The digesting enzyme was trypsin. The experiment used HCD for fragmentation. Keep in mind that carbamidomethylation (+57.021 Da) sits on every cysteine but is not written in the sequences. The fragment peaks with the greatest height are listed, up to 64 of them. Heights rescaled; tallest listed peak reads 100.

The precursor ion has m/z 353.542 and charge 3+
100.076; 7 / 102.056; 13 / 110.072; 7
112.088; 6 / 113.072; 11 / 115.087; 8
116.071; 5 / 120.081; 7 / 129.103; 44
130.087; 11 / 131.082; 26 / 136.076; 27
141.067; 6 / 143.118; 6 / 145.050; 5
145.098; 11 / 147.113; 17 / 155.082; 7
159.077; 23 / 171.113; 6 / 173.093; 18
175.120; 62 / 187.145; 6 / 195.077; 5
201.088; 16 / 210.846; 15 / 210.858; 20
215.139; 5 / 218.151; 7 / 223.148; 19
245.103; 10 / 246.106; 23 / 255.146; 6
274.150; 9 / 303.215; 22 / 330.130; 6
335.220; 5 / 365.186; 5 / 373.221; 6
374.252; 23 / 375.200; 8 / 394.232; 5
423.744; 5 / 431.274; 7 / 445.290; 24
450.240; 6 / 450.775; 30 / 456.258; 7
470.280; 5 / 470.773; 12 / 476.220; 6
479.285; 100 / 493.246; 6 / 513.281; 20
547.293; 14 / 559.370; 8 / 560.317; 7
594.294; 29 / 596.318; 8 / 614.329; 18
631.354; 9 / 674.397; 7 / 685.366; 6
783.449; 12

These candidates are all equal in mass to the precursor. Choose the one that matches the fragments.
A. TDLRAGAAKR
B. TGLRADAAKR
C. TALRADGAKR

Answer: B, TGLRADAAKR. Matched b and y ions per candidate: 8 for A, 13 for B and 7 for C.

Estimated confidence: 99%
Peak annotations:
m/z 479.285: y9++
m/z 175.120: y1
m/z 450.775: y8++
m/z 131.082: a2
m/z 445.290: y4
m/z 374.252: y3
m/z 159.077: b2
m/z 303.215: y2
m/z 223.148: y4++
m/z 614.329: b6
m/z 470.773: y9-NH3++
m/z 631.354: y6
m/z 596.318: b6-H2O
m/z 560.317: y5
m/z 456.258: int LRAD
m/z 143.118: int GL-CO
m/z 685.366: b7
m/z 171.113: int GL
m/z 141.067: b2-H2O
m/z 112.088: imm. R-NH3
m/z 394.232: y7++
m/z 470.280: y9-H2O++
Likely interfering peptide: AEEYATADKQKR, 4+, precursor 353.18. Ions: b2 201.088, b3 330.130, y3 431.274, y4 559.370, y5 674.397